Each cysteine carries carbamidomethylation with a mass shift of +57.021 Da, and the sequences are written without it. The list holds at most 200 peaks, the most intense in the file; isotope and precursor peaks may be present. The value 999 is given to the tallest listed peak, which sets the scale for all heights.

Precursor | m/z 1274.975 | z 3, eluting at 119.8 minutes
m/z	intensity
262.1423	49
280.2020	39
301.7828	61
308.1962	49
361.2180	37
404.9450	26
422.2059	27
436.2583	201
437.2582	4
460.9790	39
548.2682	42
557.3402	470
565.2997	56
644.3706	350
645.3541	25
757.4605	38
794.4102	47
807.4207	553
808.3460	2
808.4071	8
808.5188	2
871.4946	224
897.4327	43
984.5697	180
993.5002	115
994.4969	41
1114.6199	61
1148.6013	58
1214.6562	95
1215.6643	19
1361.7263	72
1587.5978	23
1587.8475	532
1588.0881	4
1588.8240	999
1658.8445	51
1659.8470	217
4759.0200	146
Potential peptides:
1) EIEPPIQPMITDPELAENFAPEFTELNLSPVVSR: 90%
Elemental formula: C172H268N40O56S; Share of listed intensity explained: 60%; Bonds covered: 12 of 33; From protein: Serine/threonine-protein kinase psk1 (SMACR_02918, A0A8S8ZZQ2); Organism: Sordaria macrospora; Measured neutral mass: 3821.903 Da
Explained peaks: 308.20 internal PPI; 361.22 y3; 436.26 y8 2+; 548.27 b5-H2O; 557.34 y5; 644.37 y6; 757.46 y7; 794.41 y14 2+; 807.42 b7; 871.49 y8; 984.57 y9; 1148.60 b10; 1214.66 y11; 1215.66 y11 isotope; 1361.73 y12; 1587.85 y14; 1658.84 y15

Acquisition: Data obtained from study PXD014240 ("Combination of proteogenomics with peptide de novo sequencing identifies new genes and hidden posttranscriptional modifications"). The sample was obtained from Sordaria macrospora. Sample details: strain: R19027 (wild type); genotype: wild type; genome: PRJNA391581; material: mycelium; time: 7 days; medium: BMM liquid medium; method: trypsin digestion, pH 8. For digestion, trypsin was used.